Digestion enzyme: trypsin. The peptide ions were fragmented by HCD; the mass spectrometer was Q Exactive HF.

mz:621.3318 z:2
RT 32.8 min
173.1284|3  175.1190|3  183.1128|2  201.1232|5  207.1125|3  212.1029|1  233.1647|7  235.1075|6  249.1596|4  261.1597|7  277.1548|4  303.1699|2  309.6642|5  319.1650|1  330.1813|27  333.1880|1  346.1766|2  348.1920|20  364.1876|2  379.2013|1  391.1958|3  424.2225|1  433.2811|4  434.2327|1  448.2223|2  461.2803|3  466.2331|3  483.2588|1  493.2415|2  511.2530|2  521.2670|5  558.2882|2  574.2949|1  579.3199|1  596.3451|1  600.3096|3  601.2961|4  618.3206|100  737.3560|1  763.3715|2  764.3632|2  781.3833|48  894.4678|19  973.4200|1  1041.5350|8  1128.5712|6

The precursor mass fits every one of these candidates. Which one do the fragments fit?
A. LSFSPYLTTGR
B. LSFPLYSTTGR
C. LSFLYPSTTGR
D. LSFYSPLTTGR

Answer: C

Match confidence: 0.99
Ion assignments:
| m/z | ion |
|---|---|
| 173.1284 | a2 |
| 175.1190 | y1 |
| 183.1128 | b2-H2O |
| 201.1232 | b2 |
| 207.1125 | SF-CO internal |
| 233.1647 | FL-CO internal |
| 235.1075 | SF internal |
| 249.1596 | LY-CO internal |
| 261.1597 | FL internal |
| 277.1548 | LY internal |
| 309.6642 | y6^2+ |
| 330.1813 | b3-H2O |
| 333.1880 | y3 |
| 348.1920 | b3 |
| 391.1958 | y7^2+ |
| 424.2225 | FLY internal |
| 433.2811 | a4 |
| 434.2327 | y4 |
| 461.2803 | b4 |
| 511.2530 | SFLY internal |
| 521.2670 | y5 |
| 600.3096 | y6-H2O |
| 601.2961 | y6-NH3 |
| 618.3206 | y6 |
| 763.3715 | y7-H2O |
| 764.3632 | y7-NH3 |
| 781.3833 | y7 |
| 894.4678 | y8 |
| 1041.5350 | y9 |
| 1128.5712 | y10 |